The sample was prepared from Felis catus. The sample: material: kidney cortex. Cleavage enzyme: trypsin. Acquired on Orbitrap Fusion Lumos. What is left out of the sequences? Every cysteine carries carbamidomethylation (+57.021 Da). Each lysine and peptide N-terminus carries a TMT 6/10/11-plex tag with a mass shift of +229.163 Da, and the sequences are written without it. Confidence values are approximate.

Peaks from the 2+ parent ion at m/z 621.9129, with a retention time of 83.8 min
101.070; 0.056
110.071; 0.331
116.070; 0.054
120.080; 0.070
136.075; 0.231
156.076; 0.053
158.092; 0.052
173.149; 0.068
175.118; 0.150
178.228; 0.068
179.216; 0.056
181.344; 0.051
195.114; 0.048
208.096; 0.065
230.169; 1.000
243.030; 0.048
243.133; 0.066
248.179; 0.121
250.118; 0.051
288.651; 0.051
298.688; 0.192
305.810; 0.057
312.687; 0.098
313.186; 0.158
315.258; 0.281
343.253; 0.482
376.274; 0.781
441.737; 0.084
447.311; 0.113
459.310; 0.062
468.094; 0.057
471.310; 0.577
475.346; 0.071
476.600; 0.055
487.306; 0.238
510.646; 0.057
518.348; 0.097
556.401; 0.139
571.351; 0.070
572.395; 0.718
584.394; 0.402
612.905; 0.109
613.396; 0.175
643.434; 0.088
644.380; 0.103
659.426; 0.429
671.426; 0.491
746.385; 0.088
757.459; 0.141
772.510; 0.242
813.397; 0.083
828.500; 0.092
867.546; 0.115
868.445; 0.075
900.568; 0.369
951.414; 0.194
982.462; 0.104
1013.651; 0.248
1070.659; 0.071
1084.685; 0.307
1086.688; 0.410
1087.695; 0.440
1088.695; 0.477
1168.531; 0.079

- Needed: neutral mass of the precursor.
  Neutral mass: 1241.811 Da; formula: (m/z − 1.00728) × 2.

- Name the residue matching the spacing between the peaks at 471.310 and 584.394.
  Peak-to-peak difference 113.084; matches leucine or isoleucine (L/I), residue mass 113.084.

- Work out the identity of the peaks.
  376.27 -> y1, 475.35 -> y2, 572.40 -> y3, 659.43 -> y4, 772.51 -> y5, 900.57 -> y6, 343.25 -> b1, 471.31 -> b2, 584.39 -> b3, 671.43 -> b4, 867.55 -> b6, 315.26 -> a1, 556.40 -> a3, 643.43 -> a4, 612.91 -> p-H2O^2, 613.40 -> p-NH3^2, 101.07 -> immonium Q, 230.17 -> cleaved tag

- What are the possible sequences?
  LQLSPVK, confident